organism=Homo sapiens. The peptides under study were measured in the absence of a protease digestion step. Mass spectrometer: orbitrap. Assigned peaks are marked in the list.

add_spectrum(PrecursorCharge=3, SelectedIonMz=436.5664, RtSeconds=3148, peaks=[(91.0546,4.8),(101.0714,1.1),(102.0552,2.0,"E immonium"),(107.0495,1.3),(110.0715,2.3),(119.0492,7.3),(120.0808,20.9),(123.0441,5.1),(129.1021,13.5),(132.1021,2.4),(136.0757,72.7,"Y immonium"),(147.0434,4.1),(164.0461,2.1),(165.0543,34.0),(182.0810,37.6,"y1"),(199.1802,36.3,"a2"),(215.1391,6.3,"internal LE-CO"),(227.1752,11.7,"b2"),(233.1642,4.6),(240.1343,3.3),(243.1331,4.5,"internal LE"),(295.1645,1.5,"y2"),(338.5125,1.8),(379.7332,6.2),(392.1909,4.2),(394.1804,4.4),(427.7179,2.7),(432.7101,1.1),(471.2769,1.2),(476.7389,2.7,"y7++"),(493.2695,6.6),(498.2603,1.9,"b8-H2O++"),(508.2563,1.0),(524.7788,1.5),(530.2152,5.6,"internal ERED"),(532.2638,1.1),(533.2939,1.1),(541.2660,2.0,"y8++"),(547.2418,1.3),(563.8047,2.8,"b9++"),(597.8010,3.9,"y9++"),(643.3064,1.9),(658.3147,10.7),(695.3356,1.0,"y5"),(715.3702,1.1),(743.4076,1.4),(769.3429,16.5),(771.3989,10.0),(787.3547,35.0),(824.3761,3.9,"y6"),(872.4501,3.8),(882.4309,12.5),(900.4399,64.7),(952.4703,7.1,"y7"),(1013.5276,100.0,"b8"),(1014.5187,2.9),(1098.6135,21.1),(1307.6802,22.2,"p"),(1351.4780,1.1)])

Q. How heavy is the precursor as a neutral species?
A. Take the m/z, subtract 1.00728, multiply what remains by 3, and you get 1306.677 Da.

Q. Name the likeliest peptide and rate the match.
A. LLEKEREDLY, 0.99

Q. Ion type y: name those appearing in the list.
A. y1, y2, y5, y6, y7, y8 and y9.